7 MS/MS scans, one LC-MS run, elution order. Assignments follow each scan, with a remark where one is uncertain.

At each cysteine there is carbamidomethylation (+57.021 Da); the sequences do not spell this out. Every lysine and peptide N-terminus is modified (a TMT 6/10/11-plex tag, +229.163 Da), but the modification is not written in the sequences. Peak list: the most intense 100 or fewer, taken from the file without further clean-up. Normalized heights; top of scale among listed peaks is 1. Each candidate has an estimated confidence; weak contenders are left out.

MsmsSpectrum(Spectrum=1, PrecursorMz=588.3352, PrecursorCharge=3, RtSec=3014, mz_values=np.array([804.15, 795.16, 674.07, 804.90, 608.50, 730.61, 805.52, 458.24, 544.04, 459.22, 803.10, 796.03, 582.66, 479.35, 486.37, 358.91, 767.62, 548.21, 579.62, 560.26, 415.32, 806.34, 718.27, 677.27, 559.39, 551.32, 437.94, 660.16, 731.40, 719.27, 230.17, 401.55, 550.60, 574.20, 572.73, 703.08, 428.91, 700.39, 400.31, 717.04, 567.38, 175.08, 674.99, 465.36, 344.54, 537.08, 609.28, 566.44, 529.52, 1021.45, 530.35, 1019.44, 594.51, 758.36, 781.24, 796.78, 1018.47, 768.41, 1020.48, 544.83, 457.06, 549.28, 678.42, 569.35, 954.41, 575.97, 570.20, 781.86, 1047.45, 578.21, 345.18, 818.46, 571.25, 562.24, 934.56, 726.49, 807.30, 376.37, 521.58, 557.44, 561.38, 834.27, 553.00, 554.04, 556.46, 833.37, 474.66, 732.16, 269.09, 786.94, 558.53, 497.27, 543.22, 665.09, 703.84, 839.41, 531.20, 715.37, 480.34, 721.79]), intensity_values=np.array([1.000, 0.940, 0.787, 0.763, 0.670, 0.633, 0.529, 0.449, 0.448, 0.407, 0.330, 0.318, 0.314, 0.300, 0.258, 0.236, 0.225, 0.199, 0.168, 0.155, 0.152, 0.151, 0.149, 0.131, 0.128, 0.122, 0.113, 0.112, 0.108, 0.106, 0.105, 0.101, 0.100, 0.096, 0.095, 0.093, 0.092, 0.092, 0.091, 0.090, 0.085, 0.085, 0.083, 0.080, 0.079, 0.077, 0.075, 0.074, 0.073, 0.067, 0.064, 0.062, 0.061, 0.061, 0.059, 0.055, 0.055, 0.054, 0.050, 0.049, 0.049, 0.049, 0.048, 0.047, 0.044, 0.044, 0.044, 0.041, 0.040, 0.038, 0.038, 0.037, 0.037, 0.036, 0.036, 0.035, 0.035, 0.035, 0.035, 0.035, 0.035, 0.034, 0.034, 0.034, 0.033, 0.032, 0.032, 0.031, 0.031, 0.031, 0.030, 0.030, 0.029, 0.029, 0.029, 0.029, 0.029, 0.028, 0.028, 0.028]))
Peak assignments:
- y1, 175.08
- b2 2+ or b1, 358.91
- b3 2+, 415.32
- b4 2+, 479.35
- b5 2+, 544.04
- y4, 548.21
- y4 13C, 549.28
- prec-H2O 3+, 582.66
- b6 2+, 608.50
- b7 2+, 674.07
- y5, 677.27
- y5 13C, 678.42
- y9 2+, 703.08
- b8 2+, 730.61
- b9 2+, 795.16
- y8, 1047.45
Top candidate: EKLQEEMLQ[Deamidated]R, very high, 98%
Backbone bonds with an ion: 9 of 9
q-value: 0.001
From protein: Vimentin (VIM, P08670)
Taxon: Homo sapiens
Stretches of unproven order: none

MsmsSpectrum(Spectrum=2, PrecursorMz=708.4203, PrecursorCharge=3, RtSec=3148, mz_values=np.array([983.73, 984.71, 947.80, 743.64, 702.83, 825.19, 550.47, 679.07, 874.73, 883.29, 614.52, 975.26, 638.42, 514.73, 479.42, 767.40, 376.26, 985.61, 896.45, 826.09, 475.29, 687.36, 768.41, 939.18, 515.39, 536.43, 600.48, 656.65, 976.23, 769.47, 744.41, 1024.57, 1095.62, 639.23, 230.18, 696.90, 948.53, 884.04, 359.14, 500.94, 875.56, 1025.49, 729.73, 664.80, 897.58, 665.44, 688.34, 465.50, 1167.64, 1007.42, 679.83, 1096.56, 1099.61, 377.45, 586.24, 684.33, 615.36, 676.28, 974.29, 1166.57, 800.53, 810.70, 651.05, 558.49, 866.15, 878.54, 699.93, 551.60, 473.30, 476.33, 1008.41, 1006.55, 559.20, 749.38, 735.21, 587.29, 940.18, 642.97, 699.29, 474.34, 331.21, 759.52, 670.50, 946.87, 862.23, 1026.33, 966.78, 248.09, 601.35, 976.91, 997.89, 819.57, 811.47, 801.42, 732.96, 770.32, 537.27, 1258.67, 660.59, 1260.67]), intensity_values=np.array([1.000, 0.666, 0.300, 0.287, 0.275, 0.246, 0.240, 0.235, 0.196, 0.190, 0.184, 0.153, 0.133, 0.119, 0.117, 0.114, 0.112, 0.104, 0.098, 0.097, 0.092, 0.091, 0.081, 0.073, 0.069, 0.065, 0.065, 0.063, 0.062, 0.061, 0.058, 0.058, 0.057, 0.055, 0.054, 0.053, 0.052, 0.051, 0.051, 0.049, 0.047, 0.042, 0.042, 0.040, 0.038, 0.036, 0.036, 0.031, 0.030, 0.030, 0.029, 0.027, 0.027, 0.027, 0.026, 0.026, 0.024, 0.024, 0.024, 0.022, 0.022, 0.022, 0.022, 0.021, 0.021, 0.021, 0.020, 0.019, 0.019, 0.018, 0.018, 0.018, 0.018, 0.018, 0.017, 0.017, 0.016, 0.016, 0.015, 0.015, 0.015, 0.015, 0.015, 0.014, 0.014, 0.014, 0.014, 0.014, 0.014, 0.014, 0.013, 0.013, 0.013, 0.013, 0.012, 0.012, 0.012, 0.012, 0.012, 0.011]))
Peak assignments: none made
Top candidate: unidentified

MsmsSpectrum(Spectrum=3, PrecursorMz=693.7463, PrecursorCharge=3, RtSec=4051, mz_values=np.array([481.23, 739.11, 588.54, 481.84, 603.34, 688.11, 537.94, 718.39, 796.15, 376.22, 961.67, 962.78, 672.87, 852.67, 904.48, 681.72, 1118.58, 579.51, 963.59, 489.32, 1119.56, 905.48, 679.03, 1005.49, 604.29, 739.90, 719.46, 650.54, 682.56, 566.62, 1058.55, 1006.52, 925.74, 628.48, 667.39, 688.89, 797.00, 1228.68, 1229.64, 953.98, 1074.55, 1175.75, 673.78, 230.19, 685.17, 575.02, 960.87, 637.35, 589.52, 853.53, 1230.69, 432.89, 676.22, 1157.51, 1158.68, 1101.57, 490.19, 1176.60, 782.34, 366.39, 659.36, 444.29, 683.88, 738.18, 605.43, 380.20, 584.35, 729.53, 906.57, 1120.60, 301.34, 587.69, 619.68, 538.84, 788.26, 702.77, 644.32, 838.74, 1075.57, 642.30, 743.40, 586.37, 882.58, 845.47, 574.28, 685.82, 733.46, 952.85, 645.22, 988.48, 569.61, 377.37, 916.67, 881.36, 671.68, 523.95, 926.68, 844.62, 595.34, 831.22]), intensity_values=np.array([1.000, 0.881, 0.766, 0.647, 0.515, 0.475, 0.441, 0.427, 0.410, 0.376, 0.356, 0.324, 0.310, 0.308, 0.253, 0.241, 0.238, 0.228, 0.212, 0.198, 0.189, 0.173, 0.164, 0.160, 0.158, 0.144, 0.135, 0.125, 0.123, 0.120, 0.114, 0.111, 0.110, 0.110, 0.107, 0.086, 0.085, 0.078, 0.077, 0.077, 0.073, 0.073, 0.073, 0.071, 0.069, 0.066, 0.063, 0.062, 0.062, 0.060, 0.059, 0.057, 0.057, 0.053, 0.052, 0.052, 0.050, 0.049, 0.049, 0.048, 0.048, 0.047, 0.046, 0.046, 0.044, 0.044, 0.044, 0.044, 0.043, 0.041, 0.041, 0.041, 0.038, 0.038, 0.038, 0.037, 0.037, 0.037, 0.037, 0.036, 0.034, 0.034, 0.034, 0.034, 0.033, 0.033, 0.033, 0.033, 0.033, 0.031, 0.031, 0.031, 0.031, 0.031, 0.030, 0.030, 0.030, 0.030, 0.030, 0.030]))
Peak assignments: none made
Top candidate: unidentified

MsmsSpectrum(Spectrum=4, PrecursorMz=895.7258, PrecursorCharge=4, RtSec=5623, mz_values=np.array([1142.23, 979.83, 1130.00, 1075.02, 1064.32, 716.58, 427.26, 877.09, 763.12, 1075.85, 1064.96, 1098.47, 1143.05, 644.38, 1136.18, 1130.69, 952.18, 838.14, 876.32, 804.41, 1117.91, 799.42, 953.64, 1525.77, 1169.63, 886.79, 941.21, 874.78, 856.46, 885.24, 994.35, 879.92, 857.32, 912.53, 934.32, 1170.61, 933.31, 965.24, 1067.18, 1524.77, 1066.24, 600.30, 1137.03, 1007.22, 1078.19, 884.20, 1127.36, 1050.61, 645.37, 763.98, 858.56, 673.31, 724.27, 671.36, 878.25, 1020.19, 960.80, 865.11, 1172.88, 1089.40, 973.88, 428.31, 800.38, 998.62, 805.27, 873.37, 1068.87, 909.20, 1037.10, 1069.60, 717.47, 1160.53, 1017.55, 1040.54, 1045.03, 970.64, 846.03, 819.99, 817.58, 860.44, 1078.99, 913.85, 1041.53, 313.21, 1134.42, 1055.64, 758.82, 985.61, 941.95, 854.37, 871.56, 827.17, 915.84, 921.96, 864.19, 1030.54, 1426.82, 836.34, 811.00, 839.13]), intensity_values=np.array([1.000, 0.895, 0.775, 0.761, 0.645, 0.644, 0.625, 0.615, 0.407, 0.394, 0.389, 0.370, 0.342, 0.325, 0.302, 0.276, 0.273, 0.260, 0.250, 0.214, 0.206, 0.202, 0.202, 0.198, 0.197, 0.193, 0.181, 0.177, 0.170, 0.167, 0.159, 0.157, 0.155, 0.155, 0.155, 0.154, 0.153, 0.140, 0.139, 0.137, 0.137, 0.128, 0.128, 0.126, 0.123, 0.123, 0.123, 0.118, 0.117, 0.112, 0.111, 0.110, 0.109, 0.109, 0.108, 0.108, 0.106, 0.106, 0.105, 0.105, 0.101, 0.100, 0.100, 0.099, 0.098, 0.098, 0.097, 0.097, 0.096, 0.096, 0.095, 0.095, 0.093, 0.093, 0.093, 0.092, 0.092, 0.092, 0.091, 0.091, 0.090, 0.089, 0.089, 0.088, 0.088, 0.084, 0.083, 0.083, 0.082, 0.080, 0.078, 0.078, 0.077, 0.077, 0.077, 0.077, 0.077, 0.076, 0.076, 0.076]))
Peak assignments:
- b3, 600.30
- y6, 644.38
- y6 13C, 645.37
- b4, 671.36
- y11 2+, 716.58
- b11 2+, 763.12
- b5, 799.42
- b5 13C, 800.38
- b12 2+, 827.17
- y8, 856.46
- b6, 912.53
- y22-H2O 3+, 921.96
- b14 2+, 952.18
- b15 2+, 1017.55
- y25 3+, 1037.10
- b7, 1040.54
- b16-H2O 2+, 1066.24
- b16 2+, 1075.02
- y17 2+, 1078.19
- y18 2+, 1142.23
- b8, 1169.63
- b8 13C, 1170.61
- b11, 1524.77
Top candidate: ELQAQLQEQQVQVEMDMSKPDLTAALR with a sodium ion in place of a proton (+21.982 Da) (unlocalised), high, 90%
From protein: Desmin (DES, P17661)
Taxon: Homo sapiens

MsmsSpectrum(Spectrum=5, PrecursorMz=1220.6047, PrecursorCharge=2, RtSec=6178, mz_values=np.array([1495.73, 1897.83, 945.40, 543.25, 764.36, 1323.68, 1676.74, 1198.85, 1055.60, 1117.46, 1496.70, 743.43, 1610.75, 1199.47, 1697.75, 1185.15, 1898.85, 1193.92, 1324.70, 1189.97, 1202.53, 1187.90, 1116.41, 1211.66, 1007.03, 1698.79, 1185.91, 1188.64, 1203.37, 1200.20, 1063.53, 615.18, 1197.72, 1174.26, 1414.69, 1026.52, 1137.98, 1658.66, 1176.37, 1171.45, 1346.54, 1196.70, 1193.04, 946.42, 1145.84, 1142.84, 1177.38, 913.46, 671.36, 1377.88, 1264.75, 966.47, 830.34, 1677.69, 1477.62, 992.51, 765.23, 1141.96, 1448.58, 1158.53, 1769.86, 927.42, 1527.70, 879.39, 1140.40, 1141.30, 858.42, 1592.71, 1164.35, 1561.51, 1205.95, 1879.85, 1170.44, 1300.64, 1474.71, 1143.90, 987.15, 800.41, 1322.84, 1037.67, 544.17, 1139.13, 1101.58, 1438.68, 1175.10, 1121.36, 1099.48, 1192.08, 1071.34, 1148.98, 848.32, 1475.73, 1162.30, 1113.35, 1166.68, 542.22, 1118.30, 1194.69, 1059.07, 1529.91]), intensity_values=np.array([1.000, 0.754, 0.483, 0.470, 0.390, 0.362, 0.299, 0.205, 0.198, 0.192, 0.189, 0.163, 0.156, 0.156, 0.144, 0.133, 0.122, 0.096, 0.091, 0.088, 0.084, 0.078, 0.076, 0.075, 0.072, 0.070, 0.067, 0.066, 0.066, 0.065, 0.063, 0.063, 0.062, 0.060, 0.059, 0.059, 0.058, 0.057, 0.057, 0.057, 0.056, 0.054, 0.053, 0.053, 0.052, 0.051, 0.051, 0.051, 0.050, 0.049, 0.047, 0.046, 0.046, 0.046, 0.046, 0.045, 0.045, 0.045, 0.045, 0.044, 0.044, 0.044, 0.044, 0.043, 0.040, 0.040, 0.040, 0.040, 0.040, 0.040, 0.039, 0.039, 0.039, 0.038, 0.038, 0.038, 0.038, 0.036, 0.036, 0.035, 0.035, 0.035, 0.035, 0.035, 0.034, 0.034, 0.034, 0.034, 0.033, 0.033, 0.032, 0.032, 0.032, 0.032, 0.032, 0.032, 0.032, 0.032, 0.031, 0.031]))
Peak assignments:
- b3, 543.25
- b3 13C, 544.17
- y7, 764.36
- y7 13C, 765.23
- b6, 830.34
- y8, 879.39
- b7-H2O, 927.42
- b7, 945.40
- b7 13C, 946.42
- y9, 992.51
- y20 2+, 1055.60
- y10, 1063.53
- b9-H2O, 1099.48
- b9, 1117.46
- b9 13C, 1118.30
- y11-H2O, 1158.53
- y12, 1323.68
- y12 13C, 1324.70
- y13, 1438.68
- b12, 1448.58
- y14-H2O, 1477.62
- y14, 1495.73
- y14 13C, 1496.70
- y15-H2O, 1592.71
- y15, 1610.75
- b14-H2O, 1658.66
- b14, 1676.74
- b14 13C, 1677.69
- y18-H2O, 1879.85
- y18, 1897.83
- y18 13C, 1898.85
Top candidate: TPDGTEN[Deamidated]GDFLALDLGGTNFR, very high, 99%
Backbone bonds with an ion: 10 of 20
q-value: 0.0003
From protein: Hexokinase-1 (HK1, P19367)
Taxon: Homo sapiens
Stretches of unproven order: P2-D3, G4-E6, F10-L11, L15-R21

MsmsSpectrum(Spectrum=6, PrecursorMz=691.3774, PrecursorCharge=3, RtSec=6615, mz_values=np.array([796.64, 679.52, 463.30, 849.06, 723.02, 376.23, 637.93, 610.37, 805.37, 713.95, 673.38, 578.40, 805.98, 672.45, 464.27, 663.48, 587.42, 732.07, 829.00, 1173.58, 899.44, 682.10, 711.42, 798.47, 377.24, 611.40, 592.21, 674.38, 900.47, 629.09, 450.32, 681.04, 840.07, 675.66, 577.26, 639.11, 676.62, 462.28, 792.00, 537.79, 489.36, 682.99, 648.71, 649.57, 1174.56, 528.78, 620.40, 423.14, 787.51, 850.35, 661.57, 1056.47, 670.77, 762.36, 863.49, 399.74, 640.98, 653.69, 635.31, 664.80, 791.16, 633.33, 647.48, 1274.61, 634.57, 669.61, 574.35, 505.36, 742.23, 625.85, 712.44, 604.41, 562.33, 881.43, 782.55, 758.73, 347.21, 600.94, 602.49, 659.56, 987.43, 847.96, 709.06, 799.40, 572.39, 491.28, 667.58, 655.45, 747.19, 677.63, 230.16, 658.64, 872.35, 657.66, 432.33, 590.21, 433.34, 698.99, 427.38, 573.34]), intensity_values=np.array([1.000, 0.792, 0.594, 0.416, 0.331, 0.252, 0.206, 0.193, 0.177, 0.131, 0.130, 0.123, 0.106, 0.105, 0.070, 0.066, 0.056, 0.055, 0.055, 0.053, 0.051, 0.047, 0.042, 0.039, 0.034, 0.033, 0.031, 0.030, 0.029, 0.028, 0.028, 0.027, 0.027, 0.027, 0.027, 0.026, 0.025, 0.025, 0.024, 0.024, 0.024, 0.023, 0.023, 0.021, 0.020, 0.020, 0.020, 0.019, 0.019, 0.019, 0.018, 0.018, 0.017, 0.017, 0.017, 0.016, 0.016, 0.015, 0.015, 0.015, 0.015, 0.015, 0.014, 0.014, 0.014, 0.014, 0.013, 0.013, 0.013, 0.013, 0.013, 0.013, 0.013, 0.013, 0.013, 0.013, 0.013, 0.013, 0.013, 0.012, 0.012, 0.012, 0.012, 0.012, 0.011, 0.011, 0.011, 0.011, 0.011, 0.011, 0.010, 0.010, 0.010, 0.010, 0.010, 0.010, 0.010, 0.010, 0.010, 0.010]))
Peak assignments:
- y1, 376.23
- y1 13C, 377.24
- y6 2+, 450.32
- y2, 463.30
- y2 13C, 464.27
- b7 2+, 537.79
- b8-H2O 2+, 578.40
- b8 2+, 587.42
- y3, 610.37
- y3 13C, 611.40
- b9 2+, 637.93
- b10-H2O 2+, 672.45
- y4, 711.42
- y4 13C, 712.44
- b11-H2O 2+, 723.02
- b11 2+, 732.07
- b12-H2O 2+, 796.64
- y5, 798.47
- y5 13C, 799.40
- b12 2+, 805.37
- b13-H2O 2+, 840.07
- b13 2+, 849.06
- y6, 899.44
- y6 13C, 900.47
- b8, 1173.58
- b8 13C, 1174.56
Top candidate: LLDN[Deamidated]WDSVTSTFSK, moderate, 70%

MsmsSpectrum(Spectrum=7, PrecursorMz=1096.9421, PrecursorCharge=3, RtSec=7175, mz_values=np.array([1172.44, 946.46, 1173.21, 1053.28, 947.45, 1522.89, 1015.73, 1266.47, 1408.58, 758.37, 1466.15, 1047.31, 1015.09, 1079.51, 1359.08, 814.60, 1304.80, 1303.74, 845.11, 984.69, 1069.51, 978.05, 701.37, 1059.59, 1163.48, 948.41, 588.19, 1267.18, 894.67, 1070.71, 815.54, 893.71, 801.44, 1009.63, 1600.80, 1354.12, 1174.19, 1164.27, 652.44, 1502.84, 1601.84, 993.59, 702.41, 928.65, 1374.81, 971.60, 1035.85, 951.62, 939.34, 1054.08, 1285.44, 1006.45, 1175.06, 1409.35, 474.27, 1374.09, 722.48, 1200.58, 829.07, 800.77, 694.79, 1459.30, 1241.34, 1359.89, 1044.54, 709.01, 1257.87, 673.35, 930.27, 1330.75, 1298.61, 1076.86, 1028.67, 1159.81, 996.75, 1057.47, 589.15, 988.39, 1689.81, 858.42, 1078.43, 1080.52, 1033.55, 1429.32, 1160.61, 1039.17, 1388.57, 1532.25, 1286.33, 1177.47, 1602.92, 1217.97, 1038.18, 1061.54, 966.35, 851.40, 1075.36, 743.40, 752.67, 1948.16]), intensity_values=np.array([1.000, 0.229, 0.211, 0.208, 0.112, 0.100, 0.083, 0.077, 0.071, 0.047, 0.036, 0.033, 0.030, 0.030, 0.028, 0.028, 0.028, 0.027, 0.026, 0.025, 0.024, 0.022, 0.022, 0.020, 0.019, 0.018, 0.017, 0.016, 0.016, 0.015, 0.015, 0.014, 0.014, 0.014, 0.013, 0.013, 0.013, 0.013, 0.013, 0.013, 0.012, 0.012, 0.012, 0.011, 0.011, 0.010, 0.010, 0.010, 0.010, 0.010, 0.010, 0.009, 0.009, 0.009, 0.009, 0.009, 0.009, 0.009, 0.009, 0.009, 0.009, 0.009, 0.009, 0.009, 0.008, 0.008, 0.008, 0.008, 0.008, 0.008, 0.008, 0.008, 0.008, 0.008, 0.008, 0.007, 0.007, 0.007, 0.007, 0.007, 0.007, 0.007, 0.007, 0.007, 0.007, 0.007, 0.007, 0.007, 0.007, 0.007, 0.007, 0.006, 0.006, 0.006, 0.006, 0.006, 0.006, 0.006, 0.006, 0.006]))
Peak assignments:
- b5, 758.37
- y14 2+, 845.11
- y8, 946.46
- y8 13C, 947.45
- b18-H2O 2+, 984.69
- y17-H2O 2+, 1015.73
- y18 2+, 1053.28
- b8, 1069.51
- b8 13C, 1070.71
- b19 2+, 1172.44
- y22 2+, 1266.47
- y9, 1303.74
- b22 2+, 1359.08
- b23 2+, 1408.58
Top candidate: ELASQPDVDGFLVGGASLKPEFVDIIN, high, 90%
Backbone bonds with an ion: 8 of 26
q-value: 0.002
From protein: Triosephosphate isomerase (TPI1, P60174)
Taxon: Homo sapiens
Stretches of unproven order: E1-Q5, P6-V8, G10-V13, G14-L18, P20-F22, D24-N27

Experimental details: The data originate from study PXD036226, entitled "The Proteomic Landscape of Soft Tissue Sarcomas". Organism(s): Homo sapiens. FFPE deparaffinisation, heat lysis, FASP trypsin digestion, TMT 11-plex labelling with pooled reference (131C), high-pH reversed-phase fractionation into 10 fractions, nanoLC on C18 50 cm, Orbitrap Fusion Lumos SPS-MS3. Sample details: material: formalin-fixed paraffin-embedded tumour tissue; clinical group: soft tissue sarcoma; mixed: 10 sarcoma patient samples plus pooled reference; fraction: high-pH fraction 05. The digesting enzyme was trypsin. Mass spectrometer: Orbitrap Fusion Lumos. Fragmentation method: CID. The fragment scans are low resolution (about ±0.5 m/z).